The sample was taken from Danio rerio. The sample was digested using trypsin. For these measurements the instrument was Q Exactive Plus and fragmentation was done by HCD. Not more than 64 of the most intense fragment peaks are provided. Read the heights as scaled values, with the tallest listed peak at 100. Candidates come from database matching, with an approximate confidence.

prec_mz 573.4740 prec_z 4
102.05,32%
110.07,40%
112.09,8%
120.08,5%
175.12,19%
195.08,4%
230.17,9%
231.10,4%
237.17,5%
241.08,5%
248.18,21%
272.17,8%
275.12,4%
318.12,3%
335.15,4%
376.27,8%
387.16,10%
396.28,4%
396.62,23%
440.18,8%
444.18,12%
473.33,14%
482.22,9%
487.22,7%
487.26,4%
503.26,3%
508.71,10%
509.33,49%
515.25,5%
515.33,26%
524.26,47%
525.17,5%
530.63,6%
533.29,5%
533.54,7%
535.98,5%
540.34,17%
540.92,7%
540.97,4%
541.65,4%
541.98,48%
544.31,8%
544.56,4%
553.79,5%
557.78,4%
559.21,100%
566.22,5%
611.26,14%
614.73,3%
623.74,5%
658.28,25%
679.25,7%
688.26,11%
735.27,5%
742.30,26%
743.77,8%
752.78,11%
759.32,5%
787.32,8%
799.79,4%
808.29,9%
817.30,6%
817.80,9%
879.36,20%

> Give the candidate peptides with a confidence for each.
- RDDGDVEEEDDHHMEFC[Carbamidomethyl]R (very strong)

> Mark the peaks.
102.05  immonium E
110.07  immonium H
112.09  immonium R-NH3
120.08  immonium F
175.12  y1
275.12  int HH
318.12  y2-NH3
335.15  y2
387.16  b3
440.18  y6 2+
444.18  b4
482.22  y3
508.71  y7 2+
559.21  b5
566.22  y8 2+
611.26  y4
614.73  y9-H2O 2+
623.74  y9 2+
658.28  b6
679.25  y10-H2O 2+
688.26  y10 2+
742.30  y5
743.77  y11-H2O 2+
752.78  y11 2+
759.32  a7
787.32  b7
808.29  y12-H2O 2+
817.30  y12 2+
817.80  y12 2+ isotope
879.36  y6

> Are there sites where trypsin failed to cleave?
Yes: after R1 (1 in all).

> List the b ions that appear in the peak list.
b3, b4, b5, b6 and b7.